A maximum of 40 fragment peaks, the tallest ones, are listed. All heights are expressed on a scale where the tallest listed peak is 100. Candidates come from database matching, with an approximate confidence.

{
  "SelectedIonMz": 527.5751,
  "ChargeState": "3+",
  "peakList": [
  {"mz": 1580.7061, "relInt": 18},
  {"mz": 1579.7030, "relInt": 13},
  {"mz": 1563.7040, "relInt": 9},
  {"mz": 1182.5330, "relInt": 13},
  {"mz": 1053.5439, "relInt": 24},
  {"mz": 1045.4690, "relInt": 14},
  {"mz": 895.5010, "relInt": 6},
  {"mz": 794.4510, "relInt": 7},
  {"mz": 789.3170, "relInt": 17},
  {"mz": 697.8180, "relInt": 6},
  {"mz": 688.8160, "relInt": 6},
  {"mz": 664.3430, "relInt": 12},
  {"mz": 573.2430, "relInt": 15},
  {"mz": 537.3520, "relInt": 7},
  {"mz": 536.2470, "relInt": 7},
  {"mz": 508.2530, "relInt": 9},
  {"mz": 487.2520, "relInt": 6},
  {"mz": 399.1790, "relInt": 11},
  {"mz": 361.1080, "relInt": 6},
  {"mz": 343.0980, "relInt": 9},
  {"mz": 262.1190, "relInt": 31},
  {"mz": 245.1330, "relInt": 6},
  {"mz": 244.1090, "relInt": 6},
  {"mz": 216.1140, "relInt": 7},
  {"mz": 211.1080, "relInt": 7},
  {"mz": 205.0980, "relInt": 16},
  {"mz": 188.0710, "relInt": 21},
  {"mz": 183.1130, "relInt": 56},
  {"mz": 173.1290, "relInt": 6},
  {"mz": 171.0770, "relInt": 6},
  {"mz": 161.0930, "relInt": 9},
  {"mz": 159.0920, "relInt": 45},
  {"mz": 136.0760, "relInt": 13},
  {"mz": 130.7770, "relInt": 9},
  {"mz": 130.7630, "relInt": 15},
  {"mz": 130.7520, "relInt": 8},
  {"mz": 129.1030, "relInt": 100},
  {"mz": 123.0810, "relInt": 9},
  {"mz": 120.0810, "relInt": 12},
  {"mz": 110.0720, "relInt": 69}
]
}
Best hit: (pyro)-QVSTHKQSESSHGW - near certain
Precursor error: +1.2 ppm
Backbone bonds with an ion: 8 of 13
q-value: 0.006
Protein's organism: Homo sapiens
Annotated peaks:
205.0980: y1
262.1190: y2
399.1790: y3
573.2430: y5
789.3170: y7
1045.4690: y9
211.1080: b2
536.2470: b5
664.3430: b6
1182.5330: b11
688.8160: b13++
244.1090: y2-H2O
183.1130: a2
508.2530: a5
1580.7061: p
110.0720: immonium H
159.0920: immonium W

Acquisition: Sampled organism(s): Homo sapiens. Recorded for this sample: material: leukemic blasts; clinical group: acute myeloid leukemia; extract: MHC class I peptides. The peptides were measured without protease digestion. For these measurements the instrument was Q Exactive HF.